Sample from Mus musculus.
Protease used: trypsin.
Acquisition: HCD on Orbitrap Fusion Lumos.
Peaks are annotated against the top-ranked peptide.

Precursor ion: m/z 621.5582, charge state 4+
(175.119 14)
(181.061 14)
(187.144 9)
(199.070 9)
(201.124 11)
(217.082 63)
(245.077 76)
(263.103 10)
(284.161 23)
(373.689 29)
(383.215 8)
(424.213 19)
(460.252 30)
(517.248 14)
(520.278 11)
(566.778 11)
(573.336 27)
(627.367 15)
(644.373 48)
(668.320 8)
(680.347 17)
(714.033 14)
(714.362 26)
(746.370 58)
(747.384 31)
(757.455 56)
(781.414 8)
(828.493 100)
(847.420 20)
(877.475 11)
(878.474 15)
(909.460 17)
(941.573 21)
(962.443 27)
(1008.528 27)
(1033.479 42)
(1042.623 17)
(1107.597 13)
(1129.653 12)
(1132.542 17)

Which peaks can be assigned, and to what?
  175.119 y1
  217.082 a2
  245.077 b2
  373.689 y6++
  383.215 y3
  424.213 y7++
  517.248 y9++
  520.278 y4
  566.778 y10++
  680.347 y13++
  714.033 y20+++
  714.362 y20+++ M+1
  746.370 y6
  847.420 y7
  962.443 y8
  1033.479 y9
  1132.542 y10

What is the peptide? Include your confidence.
DEVTC(cam)VGHIIGAVVADTPEHAHR - 0.99
Looks chimeric with: LSTIALALGVER, charge 2, m/z 621.87; its peaks: b2 201.124, y4 460.252, y5 573.336, y6 644.373, y7 757.455, y8 828.493, y9 941.573, y10 1042.623, y11 1129.653